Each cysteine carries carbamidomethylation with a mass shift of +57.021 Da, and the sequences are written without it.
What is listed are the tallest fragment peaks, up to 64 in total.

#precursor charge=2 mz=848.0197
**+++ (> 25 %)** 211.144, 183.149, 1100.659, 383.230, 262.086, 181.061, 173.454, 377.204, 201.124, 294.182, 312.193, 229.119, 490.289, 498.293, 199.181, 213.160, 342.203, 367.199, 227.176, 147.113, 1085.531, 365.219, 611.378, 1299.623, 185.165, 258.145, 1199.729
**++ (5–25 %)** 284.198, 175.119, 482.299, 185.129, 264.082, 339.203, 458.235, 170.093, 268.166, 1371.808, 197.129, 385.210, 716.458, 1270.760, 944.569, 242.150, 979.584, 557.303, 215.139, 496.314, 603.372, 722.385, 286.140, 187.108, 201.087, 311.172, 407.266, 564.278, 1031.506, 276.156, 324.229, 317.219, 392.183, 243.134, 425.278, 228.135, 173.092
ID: unassigned
Neutral mass: 1694.025 Da

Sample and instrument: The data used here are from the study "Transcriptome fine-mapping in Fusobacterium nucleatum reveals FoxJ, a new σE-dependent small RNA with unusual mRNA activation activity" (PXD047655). Sample species: Fusobacterium nucleatum subsp. nucleatum ATCC 23726. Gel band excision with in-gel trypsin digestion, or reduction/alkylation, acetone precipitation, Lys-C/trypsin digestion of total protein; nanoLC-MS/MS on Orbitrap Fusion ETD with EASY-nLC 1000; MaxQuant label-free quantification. Sample conditions: strain: ATCC 23726; material: cells; genome: NZ_CP028109.1. Protein digestion was performed with trypsin. Run on Orbitrap Fusion, fragmented with HCD.